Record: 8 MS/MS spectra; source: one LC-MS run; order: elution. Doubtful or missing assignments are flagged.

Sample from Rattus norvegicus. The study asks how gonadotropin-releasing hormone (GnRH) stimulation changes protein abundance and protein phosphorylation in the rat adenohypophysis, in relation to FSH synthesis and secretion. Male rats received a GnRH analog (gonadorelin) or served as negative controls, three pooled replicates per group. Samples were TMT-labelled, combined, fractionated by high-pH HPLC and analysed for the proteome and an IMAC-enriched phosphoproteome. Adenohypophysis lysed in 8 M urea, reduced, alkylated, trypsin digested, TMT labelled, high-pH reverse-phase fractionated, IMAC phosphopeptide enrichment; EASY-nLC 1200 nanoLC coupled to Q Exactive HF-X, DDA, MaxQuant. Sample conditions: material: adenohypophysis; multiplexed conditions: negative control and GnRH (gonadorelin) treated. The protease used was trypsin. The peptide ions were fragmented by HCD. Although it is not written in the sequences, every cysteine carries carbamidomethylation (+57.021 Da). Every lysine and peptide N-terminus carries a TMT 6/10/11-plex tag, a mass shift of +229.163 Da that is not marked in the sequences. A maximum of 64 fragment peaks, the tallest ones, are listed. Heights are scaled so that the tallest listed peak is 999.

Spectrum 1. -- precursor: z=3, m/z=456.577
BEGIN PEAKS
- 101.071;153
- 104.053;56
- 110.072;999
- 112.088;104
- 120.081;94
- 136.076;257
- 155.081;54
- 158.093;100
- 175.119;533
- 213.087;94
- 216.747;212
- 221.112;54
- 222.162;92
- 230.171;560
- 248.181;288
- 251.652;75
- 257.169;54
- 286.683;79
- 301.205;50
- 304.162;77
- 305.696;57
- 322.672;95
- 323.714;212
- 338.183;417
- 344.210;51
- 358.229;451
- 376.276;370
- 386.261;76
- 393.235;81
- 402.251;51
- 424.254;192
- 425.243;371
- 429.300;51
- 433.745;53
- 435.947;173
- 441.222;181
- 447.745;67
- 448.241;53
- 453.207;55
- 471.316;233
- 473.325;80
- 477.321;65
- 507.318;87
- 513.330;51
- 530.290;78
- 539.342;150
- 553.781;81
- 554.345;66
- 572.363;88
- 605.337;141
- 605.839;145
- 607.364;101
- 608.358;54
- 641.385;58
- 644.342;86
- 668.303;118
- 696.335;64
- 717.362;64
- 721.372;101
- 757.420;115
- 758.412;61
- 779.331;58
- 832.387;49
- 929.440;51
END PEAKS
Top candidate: QITQNTDYR - very high
Mods: only the fixed ones
Molecular formula: C55[13C]4H95N16[15N]O20
From protein: Golgi apparatus protein 1 (Glg1, Q62638)
Location: 917-925
Organism: Rattus norvegicus
Observed mass: 1366.709 Da
Order taken from the database: N5-T6
Identified fragments: 175.119 = y1, 338.183 = y2, 453.207 = y3, 668.303 = y5, 358.229 = b1, 471.316 = b2, 572.363 = b3, 158.093 = y1-NH3, 779.331 = y6-NH3, 554.345 = b3-H2O, 101.071 = immonium Q, 112.088 = immonium R-NH3, 136.076 = immonium Y, 230.171 = cleaved tag

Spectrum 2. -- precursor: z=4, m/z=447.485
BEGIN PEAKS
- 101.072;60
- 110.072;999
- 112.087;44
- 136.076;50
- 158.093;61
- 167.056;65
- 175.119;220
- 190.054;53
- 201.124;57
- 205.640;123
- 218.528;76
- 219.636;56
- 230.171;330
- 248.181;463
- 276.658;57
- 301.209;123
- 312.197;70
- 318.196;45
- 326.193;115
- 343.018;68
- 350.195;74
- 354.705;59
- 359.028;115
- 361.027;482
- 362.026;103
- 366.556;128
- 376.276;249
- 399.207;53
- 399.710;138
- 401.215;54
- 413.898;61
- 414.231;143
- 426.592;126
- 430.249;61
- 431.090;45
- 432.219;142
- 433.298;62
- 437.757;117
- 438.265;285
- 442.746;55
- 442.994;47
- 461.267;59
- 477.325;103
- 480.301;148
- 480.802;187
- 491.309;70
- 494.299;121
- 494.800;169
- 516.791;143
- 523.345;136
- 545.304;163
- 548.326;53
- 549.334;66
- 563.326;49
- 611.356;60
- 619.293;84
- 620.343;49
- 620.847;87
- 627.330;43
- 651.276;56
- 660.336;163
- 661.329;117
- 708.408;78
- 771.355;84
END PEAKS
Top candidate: GQHVGGCNPQM(ox)K - high
Mods: oxidation on M11
Molecular formula: C68[13C]8H125N21[15N]2O22S2
Observed mass: 1785.911 Da
Order taken from the database: G1-H3, G6-M11
Identified fragments: 376.276 = y1, 276.658 = b3^2+, 326.193 = b4^2+, 354.705 = b5^2+, 101.072 = immonium Q, 110.072 = immonium H, 230.171 = cleaved tag

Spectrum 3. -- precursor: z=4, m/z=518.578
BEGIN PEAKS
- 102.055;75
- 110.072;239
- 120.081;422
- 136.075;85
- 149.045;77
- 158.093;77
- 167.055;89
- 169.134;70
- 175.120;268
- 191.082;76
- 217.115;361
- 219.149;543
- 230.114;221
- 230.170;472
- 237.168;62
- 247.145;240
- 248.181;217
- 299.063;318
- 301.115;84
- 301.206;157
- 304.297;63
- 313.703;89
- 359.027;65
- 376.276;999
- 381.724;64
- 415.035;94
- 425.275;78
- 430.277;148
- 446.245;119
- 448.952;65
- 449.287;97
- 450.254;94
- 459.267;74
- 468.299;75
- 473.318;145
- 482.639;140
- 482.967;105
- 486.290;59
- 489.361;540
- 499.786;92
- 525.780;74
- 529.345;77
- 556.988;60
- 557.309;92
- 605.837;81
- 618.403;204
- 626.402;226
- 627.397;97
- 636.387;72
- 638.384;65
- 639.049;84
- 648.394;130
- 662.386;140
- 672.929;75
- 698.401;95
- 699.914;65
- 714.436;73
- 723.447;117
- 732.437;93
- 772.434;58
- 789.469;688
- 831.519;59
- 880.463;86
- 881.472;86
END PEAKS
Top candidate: KKAEEATPVAALR - high
Mods: only the fixed ones
Molecular formula: C84[13C]12H166N21[15N]3O25
Observed mass: 2070.283 Da
Order taken from the database: K1-E5, A10-L12
Identified fragments: 175.120 = y1, 430.277 = y4, 529.345 = y5, 626.402 = y6, 313.703 = y6^2+, 425.275 = b5^3+, 672.929 = b6^2+, 448.952 = b6^3+, 723.447 = b7^2+, 482.639 = b7^3+, 158.093 = y1-NH3, 714.436 = b7-H2O^2+, 102.055 = immonium E, 230.170 = cleaved tag, 449.287 = b6^3+ iso1

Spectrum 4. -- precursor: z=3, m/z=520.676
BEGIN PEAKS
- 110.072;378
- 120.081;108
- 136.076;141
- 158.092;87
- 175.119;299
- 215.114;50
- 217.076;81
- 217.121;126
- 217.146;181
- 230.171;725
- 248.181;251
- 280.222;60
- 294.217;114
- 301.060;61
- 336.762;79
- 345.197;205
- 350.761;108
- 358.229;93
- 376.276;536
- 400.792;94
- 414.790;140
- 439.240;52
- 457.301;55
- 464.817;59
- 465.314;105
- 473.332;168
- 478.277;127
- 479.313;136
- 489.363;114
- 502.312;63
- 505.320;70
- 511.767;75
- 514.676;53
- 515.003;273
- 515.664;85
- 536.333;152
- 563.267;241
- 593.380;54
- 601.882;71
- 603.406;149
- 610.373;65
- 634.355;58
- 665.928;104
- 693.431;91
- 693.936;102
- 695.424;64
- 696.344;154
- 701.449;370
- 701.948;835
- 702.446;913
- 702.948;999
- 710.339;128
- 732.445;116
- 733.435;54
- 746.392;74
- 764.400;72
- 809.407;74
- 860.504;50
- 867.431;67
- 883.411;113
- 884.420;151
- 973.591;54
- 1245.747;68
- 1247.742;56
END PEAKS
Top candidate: KLQENLK - very high
Mods: only the fixed ones
Molecular formula: C62[13C]12H129N14[15N]3O18
From protein: (E3-independent) E2 ubiquitin-conjugating enzyme (Ube2o, A0A8I6A0W6)
Location: 859-865
Organism: Rattus norvegicus
Observed mass: 1559.006 Da
Order taken from the database: none
Identified fragments: 376.276 = y1, 489.363 = y2, 603.406 = y3, 732.445 = y4, 860.504 = y5, 973.591 = y6, 294.217 = b1^2+, 350.761 = b2^2+, 414.790 = b3^2+, 479.313 = b4^2+, 536.333 = b5^2+, 514.676 = p-H2O^3+, 515.003 = p-NH3^3+, 230.171 = cleaved tag

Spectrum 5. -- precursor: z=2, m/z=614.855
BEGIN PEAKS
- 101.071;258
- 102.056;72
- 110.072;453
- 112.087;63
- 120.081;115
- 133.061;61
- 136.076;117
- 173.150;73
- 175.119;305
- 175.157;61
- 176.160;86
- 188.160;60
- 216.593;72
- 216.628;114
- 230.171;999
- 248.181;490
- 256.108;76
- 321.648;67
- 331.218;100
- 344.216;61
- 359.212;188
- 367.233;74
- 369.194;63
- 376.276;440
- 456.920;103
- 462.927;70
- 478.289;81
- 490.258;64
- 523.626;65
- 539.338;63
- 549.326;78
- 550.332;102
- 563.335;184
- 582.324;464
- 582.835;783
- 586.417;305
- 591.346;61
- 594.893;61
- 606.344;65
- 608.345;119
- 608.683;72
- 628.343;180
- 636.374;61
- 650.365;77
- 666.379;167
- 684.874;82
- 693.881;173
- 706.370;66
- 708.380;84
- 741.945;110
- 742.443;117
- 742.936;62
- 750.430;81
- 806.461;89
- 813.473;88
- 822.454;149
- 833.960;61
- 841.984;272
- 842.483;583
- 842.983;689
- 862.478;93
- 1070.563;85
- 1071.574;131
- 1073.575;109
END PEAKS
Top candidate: HALDFIQR - high
Mods: only the fixed ones
Molecular formula: C53[13C]4H90N15[15N]O14
From protein: Aspartoacylase (Aspa, Q9R1T5)
Location: 200-207
Organism: Rattus norvegicus
Observed mass: 1227.695 Da
Order taken from the database: A2-D4, F5-Q7
Identified fragments: 175.119 = y1, 563.335 = y4, 862.478 = y7, 367.233 = b1, 666.379 = b4, 606.344 = p-NH3^2+, 101.071 = immonium Q, 110.072 = immonium H, 112.087 = immonium R-NH3, 120.081 = immonium F, 230.171 = cleaved tag

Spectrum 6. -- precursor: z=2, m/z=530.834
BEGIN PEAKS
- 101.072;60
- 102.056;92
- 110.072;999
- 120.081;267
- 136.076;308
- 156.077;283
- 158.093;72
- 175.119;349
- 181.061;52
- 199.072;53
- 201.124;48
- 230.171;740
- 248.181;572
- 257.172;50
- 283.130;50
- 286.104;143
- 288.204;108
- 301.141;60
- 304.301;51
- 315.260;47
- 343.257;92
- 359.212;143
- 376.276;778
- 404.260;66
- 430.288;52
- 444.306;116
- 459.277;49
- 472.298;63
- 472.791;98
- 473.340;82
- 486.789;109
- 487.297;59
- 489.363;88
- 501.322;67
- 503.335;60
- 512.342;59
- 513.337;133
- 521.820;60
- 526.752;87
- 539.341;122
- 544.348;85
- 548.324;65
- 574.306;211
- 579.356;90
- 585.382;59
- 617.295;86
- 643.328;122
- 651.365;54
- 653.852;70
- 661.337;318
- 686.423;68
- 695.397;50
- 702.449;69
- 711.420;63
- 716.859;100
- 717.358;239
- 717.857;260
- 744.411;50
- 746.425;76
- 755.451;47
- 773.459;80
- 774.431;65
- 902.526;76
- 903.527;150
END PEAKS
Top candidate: EILTSLR - low; ELLTSLR - low
These differ only by I and L, which have the same mass.
Observed mass: 1059.653 Da
Identified fragments (first sequence): 175.119 = y1, 288.204 = y2, 702.449 = y6, 359.212 = b1, 472.298 = b2, 585.382 = b3, 686.423 = b4, 773.459 = b5, 158.093 = y1-NH3, 755.451 = b5-H2O, 444.306 = a2, 521.820 = p-H2O^2+, 102.056 = immonium E, 230.171 = cleaved tag

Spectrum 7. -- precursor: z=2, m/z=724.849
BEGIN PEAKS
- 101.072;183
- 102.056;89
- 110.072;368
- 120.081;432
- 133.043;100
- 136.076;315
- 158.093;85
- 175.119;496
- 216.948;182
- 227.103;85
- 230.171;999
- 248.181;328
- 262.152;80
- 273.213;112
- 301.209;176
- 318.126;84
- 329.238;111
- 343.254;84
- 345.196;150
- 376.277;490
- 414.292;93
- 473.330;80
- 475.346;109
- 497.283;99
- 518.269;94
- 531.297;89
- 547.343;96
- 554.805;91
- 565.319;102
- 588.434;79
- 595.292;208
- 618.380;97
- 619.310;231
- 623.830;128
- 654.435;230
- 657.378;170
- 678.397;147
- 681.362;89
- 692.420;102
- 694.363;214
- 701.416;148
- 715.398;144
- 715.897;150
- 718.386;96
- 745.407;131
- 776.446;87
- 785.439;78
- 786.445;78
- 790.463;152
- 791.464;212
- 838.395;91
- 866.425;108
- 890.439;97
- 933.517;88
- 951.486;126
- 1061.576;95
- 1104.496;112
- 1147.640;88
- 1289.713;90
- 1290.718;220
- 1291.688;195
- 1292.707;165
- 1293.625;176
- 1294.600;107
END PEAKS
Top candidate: DSVFCLYCR - very high
Mods: only the fixed ones
Molecular formula: C60[13C]4H98N15[15N]O18S2
From protein: RCG23367 (Zmym5, A6KHA6)
Location: 552-560
Organism: Rattus norvegicus
Observed mass: 1447.683 Da
Order taken from the database: S2-V3, F4-C5, Y7-C8
Identified fragments: 175.119 = y1, 1104.496 = y8, 345.196 = b1, 531.297 = b3, 838.395 = b5, 951.486 = b6, 158.093 = y1-NH3, 318.126 = y2-NH3, 120.081 = immonium F, 133.043 = immonium C(cam), 136.076 = immonium Y, 230.171 = cleaved tag

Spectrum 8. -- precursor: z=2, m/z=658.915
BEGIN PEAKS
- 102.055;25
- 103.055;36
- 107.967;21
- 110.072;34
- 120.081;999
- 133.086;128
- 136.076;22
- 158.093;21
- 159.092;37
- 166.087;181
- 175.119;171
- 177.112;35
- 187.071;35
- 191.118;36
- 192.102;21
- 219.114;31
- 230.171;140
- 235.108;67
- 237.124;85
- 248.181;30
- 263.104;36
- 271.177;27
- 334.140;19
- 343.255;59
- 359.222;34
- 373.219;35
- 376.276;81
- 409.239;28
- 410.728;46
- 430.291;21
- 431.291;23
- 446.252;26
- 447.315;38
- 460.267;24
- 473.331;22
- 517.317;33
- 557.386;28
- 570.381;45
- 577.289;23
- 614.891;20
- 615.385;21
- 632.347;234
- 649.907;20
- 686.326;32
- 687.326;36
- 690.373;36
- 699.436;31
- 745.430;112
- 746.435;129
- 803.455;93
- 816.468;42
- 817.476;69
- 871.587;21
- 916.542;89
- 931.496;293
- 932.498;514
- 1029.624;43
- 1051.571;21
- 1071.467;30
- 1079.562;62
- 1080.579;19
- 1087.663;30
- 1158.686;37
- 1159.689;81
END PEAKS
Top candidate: SEMLLLLLR - high
Mods: only the fixed ones
Molecular formula: C57[13C]4H110N13[15N]O15S
From protein: Integrator complex subunit 10 (Ints10, A0ABK0M081)
Location: 182-190
Organism: Rattus norvegicus
Observed mass: 1315.815 Da
Order taken from the database: S1-E2
Identified fragments: 175.119 = y1, 871.587 = y7, 446.252 = b2, 577.289 = b3, 690.373 = b4, 803.455 = b5, 916.542 = b6, 1029.624 = b7, 158.093 = y1-NH3, 271.177 = y2-NH3, 649.907 = p-H2O^2+, 102.055 = immonium E, 230.171 = cleaved tag